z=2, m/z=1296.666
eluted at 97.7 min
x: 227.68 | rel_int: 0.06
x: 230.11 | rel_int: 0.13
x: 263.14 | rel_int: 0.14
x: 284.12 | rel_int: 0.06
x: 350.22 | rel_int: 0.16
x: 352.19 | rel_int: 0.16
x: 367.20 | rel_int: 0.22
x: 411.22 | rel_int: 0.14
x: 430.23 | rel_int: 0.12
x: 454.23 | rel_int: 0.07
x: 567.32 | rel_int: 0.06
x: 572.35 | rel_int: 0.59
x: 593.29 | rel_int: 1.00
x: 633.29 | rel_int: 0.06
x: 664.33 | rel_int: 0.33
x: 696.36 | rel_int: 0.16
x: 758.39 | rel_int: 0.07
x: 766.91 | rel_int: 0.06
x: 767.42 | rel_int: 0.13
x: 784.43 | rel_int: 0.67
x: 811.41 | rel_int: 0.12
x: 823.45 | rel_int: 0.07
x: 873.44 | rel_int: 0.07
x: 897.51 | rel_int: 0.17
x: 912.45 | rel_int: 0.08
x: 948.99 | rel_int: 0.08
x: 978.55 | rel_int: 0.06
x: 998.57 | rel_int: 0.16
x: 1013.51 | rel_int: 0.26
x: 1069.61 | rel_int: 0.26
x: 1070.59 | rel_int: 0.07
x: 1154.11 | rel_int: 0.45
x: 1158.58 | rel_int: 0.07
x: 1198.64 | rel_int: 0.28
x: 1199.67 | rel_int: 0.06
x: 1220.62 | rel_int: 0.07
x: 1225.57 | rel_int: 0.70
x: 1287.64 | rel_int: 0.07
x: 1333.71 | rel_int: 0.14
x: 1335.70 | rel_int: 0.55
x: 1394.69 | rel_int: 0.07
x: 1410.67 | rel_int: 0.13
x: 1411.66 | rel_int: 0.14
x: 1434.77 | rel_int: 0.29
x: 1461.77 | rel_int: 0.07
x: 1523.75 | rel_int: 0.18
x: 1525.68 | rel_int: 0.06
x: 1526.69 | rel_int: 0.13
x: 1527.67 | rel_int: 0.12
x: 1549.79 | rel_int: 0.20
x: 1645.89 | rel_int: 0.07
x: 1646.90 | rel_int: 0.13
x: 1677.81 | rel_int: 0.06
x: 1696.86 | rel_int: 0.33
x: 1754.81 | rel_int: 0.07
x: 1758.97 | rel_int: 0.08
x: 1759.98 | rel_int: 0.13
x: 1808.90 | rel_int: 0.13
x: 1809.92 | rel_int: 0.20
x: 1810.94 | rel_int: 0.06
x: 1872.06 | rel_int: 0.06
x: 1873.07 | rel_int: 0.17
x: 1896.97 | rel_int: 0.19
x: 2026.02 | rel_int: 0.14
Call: VADPALESLFDVHEATLPN[+0.9840]GLQVR, very strong
PTMs: deamidation on N19 | Molecular formula: C115H182N30O38 | Monoisotopic mass: 2591.3231 Da | Share of listed intensity explained: 52% | Cleavages seen: 15 of 23 | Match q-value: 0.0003 | Protein match: Peptidase, M16 (Pitrilysin) family (MXAN_3712, Q1D625)
Ions assigned: 784.43 [y7+], 572.35 [y5+], 1335.70 [y12+], 1154.11 [y21++], 1696.86 [y15+], 1434.77 [y13+], 1198.64 [y11+], 1069.61 [y10+], 1013.51 [y18++], 1809.92 [y16+], 1549.79 [y14+], 1896.97 [y17+], 1523.75 [b14+], 897.51 [y8+], 998.57 [y9+], 696.36 [b7+], 2026.02 [y18+], 411.22 [PALE internal], 1808.90 [b17+], 948.99 [y17++], 1394.69 [b13+], 1287.64 [prec-H2O++], 1158.58 [b11+], 454.23 [b5+], 1677.81 [b16-H2O+], 284.12 [ADP internal], 567.32 [b6+]

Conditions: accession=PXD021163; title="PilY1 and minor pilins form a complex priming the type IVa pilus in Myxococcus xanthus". Source species: Myxococcus xanthus DK 1622. Digested with trypsin. The peptides were measured on Q Exactive.